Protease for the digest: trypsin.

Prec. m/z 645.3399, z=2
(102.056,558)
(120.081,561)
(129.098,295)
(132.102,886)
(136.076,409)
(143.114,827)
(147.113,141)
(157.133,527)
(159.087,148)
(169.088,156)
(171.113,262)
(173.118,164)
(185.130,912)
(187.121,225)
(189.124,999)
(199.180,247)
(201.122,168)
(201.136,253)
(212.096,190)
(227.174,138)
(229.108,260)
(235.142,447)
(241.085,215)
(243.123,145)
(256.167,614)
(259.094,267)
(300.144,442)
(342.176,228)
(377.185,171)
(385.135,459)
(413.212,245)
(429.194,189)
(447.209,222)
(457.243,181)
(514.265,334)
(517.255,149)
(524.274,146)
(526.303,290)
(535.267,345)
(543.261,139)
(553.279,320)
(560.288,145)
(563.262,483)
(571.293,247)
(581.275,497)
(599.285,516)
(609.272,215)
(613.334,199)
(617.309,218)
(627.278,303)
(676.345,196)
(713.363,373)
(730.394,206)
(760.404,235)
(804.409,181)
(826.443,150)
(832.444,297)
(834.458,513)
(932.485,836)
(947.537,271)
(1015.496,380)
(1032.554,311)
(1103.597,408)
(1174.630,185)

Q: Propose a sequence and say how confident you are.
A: IINNAFGIEEGL
Confidence in the match: confident
Close rivals: none

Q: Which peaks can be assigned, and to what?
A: 189.124 (y(2)+); 132.102 (y(1)+); 120.081 (imm F); 102.056 (imm E); 713.363 (b(7)-NH3+); 526.303 (b(5)+); 171.113 (y(2)-H2O+); 199.180 (a(2)+); 413.212 (internal-INNA); 342.176 (internal-INN); 447.209 (y(4)+); 617.309 (y(6)+); 730.394 (b(7)+); 429.194 (y(4)-H2O+); 826.443 (b(8)-NH3+); 560.288 (y(5)+); 227.174 (b(2)+)

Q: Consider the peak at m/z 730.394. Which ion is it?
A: m/z 730.394 is b(7)+: the first 7 residues (IINNAFG), charge 1+.